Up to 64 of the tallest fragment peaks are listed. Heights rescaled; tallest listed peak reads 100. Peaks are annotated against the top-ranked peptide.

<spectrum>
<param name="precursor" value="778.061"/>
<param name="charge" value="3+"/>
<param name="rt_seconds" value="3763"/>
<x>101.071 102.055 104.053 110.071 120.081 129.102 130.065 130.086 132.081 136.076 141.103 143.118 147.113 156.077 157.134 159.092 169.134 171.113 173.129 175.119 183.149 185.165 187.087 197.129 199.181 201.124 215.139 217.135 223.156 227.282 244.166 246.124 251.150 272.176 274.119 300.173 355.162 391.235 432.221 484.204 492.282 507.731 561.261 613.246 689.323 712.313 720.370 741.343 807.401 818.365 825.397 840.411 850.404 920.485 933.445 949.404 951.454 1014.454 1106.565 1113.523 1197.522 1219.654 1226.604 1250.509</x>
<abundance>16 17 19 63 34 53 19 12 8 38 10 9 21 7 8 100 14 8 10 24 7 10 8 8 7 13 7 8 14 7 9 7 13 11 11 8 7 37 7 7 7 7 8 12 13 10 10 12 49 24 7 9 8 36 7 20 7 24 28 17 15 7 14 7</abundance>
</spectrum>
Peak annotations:
- 147.113: y1
- 391.235: y3
- 492.282: y4
- 720.370: y6
- 807.401: y7
- 920.485: y8
- 1106.565: y9
- 1219.654: y10
- 274.119: b2
- 1014.454: b9
- 507.731: b9++
- 1113.523: b10
- 1226.604: b11
- 129.102: y1-H2O
- 130.086: y1-NH3
- 246.124: a2
- 173.129: internal LS-CO
- 201.124: internal LS
- 272.176: internal LW-CO
- 300.173: internal LW
- 355.162: internal PAGE
- 484.204: internal PAGEE
- 613.246: internal PAGEEE
- 102.055: imm E
- 120.081: imm F
- 159.092: imm W
Best candidate: SWKPAGEEEVLWLSNNTPFK
How sure: very strong
Molecular formula: C108H158N26O32 | Calculated mass: 2331.1535 Da | Explained intensity: 53% | Backbone bonds with an ion: 10 of 19 | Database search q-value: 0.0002 | Neutral mass: 2331.161 Da | Residues the ladder does not order: S1-W2, K3-E9, P18-F19

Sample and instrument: Digest: trypsin. The fragmentation method was HCD.